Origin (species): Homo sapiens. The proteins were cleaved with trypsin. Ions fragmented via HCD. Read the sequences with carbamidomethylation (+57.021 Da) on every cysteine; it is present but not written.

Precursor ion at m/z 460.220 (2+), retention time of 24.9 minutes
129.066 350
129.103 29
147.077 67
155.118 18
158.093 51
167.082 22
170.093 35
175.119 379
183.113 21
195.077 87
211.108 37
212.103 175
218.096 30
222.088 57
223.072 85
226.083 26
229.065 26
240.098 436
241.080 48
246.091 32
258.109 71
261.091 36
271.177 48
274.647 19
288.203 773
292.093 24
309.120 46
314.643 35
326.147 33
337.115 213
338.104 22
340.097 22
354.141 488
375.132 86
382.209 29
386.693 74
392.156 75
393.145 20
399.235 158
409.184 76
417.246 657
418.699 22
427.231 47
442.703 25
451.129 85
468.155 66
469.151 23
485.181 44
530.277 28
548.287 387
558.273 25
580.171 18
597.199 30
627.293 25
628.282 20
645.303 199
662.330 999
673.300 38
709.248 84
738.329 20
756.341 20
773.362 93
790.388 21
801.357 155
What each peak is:
175.119 y1
288.203 y2
417.246 y3
548.287 y4
274.647 y4++
662.330 y5
790.388 y6
258.109 b2
158.093 y1-NH3
271.177 y2-NH3
399.235 y3-H2O
530.277 y4-H2O
645.303 y5-NH3
773.362 y6-NH3
386.693 y6-H2O++
240.098 b2-H2O
241.080 b2-NH3
354.141 b3-H2O
485.181 b4-H2O
218.096 NM-CO internal
246.091 NM internal
261.091 ME internal
375.132 NME internal
Suggested sequence: EQNMELR (prob. 99%)
Modified residues: none
Backbone bonds with an ion: 6 of 6
Protein match: T-complex protein 10A homolog 1 (TCP10L, Q8TDR4)
Location: 84-90
Stretches of unproven order: none